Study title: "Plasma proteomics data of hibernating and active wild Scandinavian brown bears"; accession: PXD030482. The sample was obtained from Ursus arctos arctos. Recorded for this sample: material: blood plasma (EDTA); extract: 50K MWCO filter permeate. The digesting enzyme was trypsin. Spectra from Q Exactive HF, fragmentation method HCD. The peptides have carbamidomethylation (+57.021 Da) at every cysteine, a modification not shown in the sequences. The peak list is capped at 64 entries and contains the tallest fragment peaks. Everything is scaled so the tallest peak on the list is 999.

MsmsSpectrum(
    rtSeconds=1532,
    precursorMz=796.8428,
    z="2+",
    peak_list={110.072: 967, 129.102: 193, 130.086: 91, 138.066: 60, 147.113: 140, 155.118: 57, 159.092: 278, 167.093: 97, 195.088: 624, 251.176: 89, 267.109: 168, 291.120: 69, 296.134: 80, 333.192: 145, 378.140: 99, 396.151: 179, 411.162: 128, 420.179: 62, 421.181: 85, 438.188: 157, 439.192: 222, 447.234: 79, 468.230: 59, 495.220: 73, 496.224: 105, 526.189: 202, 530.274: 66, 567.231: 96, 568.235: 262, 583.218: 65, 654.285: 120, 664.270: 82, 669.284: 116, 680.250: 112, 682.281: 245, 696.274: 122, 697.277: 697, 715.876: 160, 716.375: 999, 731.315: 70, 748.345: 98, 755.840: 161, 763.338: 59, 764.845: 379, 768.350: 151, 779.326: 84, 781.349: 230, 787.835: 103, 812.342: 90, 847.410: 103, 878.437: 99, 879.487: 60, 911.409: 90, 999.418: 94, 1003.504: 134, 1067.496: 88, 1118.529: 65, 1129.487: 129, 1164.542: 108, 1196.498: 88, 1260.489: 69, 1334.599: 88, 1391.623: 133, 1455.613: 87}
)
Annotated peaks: 147.113: y1 | 333.192: y2 | 447.234: y3 | 812.342: y5 | 911.409: y6 | 1067.496: y8 | 1455.613: y12 | 195.088: b2 | 296.134: b3 | 411.162: b4 | 526.189: b5 | 583.218: b6 | 682.281: b7 | 781.349: b8 | 999.418: b9 | 1260.489: b11 | 129.102: y1-18 | 130.086: y1-17 | 530.274: y4-64 | 748.345: y5-64 | 847.410: y6-64 | 1003.504: y8-64 | 1118.529: y9-64 | 1334.599: y11-64 | 1391.623: y12-64 | 664.270: b7-18 | 763.338: b8-18 | 1196.498: b11-64 | 167.093: a2 | 654.285: a7 | 764.845: precursor-64^2 | 787.835: precursor-18^2 | 110.072: Imm-H | 159.092: Imm-W
Possible peptides:
1. HGTDDGVVW[+31.9898]M[+15.9949]NWK, 0.90
Mods: dioxidation on W9 and oxidation on M10
Mass error: -0.9 ppm
Bonds covered: 12 of 12
Neutral mass: 1591.671 Da